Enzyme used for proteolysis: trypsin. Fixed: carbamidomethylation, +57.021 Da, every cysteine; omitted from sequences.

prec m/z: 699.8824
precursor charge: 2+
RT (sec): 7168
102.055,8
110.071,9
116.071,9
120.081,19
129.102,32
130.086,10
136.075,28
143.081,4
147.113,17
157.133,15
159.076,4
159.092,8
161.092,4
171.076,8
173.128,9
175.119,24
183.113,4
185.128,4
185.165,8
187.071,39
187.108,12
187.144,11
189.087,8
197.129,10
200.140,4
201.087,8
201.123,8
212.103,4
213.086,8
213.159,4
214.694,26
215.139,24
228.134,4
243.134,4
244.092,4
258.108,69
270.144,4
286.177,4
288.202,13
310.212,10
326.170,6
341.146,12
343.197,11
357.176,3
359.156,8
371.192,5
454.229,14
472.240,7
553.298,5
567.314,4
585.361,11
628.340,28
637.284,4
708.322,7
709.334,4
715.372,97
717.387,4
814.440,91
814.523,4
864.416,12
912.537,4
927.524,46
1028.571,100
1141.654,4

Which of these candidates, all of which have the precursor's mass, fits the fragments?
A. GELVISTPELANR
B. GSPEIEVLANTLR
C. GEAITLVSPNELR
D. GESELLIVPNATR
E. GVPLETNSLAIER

GEAITLVSPNELR, candidate C.

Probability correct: 0.99
Annotation: y9+ = 1028.571; y6+ = 715.372; y7+ = 814.440; b3+ = 258.108; y8+ = 927.524; b2+ = 187.071; y5+ = 628.340; int. IT = 215.139; y1+ = 175.119; int. AI-CO = 157.133; b5-H2O+ = 454.229; y2+ = 288.202; int. VS = 187.108; int. PNE = 341.146; a4+ = 343.197; int. IT-CO = 187.144; int. IT-H2O = 197.129; int. EA = 201.087; imm E = 102.055; int. LV-CO = 185.165; b5+ = 472.240; b4+ = 371.192; int. LV = 213.159; int. NE = 244.092; b6-H2O+ = 567.314; int. EL = 243.134; int. AIT = 286.177; y10+ = 1141.654; a2+ = 159.076; int. PN = 212.103; int. AI = 185.128; int. NEL = 357.176